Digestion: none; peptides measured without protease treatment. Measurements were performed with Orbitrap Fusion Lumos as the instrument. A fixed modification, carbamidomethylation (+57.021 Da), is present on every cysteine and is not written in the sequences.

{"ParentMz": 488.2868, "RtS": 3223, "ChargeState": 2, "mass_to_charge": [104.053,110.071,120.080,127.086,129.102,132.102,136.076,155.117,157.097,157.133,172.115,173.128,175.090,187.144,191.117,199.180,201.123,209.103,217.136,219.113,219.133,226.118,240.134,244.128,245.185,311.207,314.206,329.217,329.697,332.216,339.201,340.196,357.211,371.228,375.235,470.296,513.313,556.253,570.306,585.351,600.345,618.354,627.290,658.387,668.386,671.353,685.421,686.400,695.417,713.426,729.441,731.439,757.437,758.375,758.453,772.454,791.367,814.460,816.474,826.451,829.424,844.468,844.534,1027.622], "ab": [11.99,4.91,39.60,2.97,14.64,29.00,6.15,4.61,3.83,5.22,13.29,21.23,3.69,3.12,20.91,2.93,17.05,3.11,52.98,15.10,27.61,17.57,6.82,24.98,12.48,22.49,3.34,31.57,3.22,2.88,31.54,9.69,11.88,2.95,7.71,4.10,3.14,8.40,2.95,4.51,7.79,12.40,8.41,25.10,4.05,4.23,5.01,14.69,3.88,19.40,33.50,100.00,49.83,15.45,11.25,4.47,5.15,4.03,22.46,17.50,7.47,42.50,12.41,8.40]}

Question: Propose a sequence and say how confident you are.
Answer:
1. MIIRATASL, probability 0.99

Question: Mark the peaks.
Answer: 132.102 [y1], 219.133 [y2], 618.354 [y6], 731.439 [y7], 585.351 [b5], 686.400 [b6], 757.437 [b7], 844.468 [b8], 201.123 [y2-18], 600.345 [y6-18], 713.426 [y7-18], 668.386 [b6-18], 826.451 [b8-18], 217.136 [a2], 729.441 [a7], 816.474 [a8], 226.118 [int. ATA-18], 244.128 [int. ATA], 104.053 [immonium M]
Probably co-isolated: FASTMVHAL, 2+, precursor 488.75. Ions: 219.113 [b2], 340.196 [y3], 570.306 [y5], 671.353 [y6], 829.424 [y8]